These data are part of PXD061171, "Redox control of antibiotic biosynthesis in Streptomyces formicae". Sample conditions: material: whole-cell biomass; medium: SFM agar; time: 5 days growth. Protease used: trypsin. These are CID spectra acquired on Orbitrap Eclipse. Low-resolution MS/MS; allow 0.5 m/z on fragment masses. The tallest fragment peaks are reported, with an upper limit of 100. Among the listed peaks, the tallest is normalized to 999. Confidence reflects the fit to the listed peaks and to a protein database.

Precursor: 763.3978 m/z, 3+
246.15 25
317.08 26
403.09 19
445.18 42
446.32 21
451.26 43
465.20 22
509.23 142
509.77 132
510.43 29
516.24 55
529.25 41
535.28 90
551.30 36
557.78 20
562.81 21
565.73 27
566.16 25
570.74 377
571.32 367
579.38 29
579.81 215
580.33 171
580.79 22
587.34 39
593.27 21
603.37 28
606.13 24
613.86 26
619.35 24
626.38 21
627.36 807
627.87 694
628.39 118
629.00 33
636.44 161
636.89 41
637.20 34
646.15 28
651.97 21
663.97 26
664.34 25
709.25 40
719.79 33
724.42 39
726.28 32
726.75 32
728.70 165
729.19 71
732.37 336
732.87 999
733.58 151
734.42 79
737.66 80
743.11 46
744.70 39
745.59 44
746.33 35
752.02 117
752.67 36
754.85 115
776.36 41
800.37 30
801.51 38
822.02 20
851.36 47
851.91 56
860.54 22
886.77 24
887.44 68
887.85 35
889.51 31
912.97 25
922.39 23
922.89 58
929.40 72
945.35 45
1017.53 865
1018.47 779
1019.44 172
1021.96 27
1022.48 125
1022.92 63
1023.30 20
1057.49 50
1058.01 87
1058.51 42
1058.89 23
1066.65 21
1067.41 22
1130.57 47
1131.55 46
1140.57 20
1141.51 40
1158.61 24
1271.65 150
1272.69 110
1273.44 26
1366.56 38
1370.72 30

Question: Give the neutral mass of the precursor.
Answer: Take the m/z, subtract 1.00728, multiply what remains by 3, and you get 2287.172 Da.

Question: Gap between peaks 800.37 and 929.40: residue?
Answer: A residue mass of 129.04, that of glutamate (E), matches the observed gap of 129.03.

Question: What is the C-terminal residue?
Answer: The residue is arginine (R).

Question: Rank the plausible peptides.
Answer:
- [+304.2071]-TEPPAEQTLPDAFAAQAAR, near certain

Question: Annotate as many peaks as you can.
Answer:
- y2+, 246.15
- y4+, 445.18
- y5+, 516.24
- y6+, 587.34
- y10+, 1017.53
- y10++, 509.23
- b2+, 535.28
- b5+, 800.37
- b6+, 929.40
- b8+, 1158.61
- b8++, 579.81
- b9+, 1271.65
- b9++, 636.44
- b17++, 1022.48
- b18++, 1058.01
- b8-H2O+, 1140.57
- b9-H2O++, 627.36
- b9+ isotope, 1272.69

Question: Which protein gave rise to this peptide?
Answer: Siderophore biosynthesis non-ribosomal peptide synthetase modules (KY5_3423, A0A291Q9R1), residues 458 to 476.

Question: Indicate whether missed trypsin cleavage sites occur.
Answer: Missed sites: 0.